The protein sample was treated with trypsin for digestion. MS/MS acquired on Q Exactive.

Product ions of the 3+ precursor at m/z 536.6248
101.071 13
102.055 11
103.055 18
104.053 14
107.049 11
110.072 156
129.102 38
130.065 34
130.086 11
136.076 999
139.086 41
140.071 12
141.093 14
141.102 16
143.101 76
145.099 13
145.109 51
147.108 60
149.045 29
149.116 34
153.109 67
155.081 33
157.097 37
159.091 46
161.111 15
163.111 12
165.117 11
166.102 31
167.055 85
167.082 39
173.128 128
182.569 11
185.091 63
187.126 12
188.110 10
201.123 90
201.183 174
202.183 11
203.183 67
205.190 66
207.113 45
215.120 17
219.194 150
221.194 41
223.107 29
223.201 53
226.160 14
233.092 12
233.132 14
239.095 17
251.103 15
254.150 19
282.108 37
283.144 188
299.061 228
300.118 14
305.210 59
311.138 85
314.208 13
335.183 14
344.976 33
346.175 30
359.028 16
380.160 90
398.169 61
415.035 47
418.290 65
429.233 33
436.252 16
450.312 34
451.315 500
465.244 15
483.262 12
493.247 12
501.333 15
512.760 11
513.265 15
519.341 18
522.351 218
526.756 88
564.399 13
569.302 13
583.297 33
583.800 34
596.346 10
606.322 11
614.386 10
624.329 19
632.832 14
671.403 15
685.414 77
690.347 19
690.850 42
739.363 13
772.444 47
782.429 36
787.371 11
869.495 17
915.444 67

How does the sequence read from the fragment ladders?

Since the precursor at m/z 536.6248 has charge 3+, its neutral mass is 1606.853 Da.

Start at 19.018 (water plus a proton) and follow the y series from the C-terminus:
y1 451.315: +432.297 = K(+304.21)
y2 522.351: +71.036 = A
y3 685.414: +163.063 = Y
y4 772.444: +87.030 = S
y5 869.495: +97.051 = P
Last y ion to MH+: 738.36 = an unassigned stretch

b ladder (N-terminus first), start = proton (1.007):
b2 311.138: +310.131 = tentatively F + Y, order unknown
b3 398.169: +87.031 = S
b5 624.329: +226.160 = a gap consistent with L/I + L/I
b6 739.363: +115.034 = D

Together the steps give [310.131]S[226.160]DPSYAK[iTRAQ8plex], with each open stretch written as its mass.

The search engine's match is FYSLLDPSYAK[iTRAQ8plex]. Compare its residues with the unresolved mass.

FY accounts for the 310.131 gap (calc. 310.132).
LL accounts for the 226.160 gap (calc. 226.168).
Total: 1606.855 Da calculated, 1606.853 Da from the precursor.

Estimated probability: 0.99
Fragment ions: 136.08 is imm Y | 157.10 is int PS-CO | 167.08 is int PS-H2O | 173.13 is int SL-CO | 185.09 is int PS | 201.12 is int SL | 223.11 is int YS-CO | 226.16 is y1^2 | 233.09 is int YS-H2O | 251.10 is int YS | 282.11 is int DPS-H2O | 283.14 is a2 | 300.12 is int DPS | 305.21 is whole tag | 311.14 is b2 | 380.16 is b3-H2O | 398.17 is b3 | 429.23 is int SLLD | 451.32 is y1 | 493.25 is b4-H2O | 522.35 is y2 | 606.32 is b5-H2O | 624.33 is b5 | 685.41 is y3 | 739.36 is b6 | 772.44 is y4 | 869.50 is y5